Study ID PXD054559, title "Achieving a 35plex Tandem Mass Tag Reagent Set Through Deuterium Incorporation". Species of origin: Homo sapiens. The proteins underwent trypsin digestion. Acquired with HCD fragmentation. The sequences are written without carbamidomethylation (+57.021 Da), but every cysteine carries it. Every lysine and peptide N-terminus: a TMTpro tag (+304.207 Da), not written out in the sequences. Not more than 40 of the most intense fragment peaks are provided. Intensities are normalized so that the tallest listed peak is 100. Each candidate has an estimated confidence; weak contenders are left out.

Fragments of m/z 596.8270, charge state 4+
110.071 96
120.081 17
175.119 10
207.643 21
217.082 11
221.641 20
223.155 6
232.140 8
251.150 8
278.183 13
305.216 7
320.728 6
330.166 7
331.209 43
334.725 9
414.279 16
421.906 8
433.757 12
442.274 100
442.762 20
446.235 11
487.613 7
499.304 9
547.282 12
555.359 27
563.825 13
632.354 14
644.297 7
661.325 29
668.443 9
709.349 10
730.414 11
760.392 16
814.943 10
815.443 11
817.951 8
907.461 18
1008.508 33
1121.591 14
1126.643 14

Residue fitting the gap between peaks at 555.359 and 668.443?
With a residue mass of 113.084, leucine or isoleucine (L/I) matches the gap of 113.084.

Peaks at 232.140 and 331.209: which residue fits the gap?
A gap of 99.069 fits valine (V), residue mass 99.068.

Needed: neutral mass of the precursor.
The neutral mass is 2383.279 Da, from (m/z − 1.00728) × 4.

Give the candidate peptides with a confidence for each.
HIISELEHLTFVNTDVGR
Match probability: 0.99
Could also be: none found

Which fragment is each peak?
immonium H 110.071
immonium F 120.081
y(1) 175.119
int. SE 217.082
b(1)^2 221.641
int. HL-28 223.155
y(2) 232.140
int. HL 251.150
b(2)^2 278.183
cleaved tag 305.216
int. ISE 330.166
y(3) 331.209
b(3)^2 334.725
a(1) 414.279
b(8)^3 421.906
b(5)-18^2 433.757
b(1) 442.274
b(5)^2 442.762
y(4) 446.235
b(6)^2 499.304
y(5) 547.282
b(2) 555.359
b(7)^2 563.825
b(8)^2 632.354
y(6)-17 644.297
y(6) 661.325
b(3) 668.443
b(10)-18^2 730.414
y(7) 760.392
y(8) 907.461
y(9) 1008.508
y(10) 1121.591
b(7) 1126.643

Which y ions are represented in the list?
y1, y2, y3, y4, y5, y6, y7, y8, y9 and y10.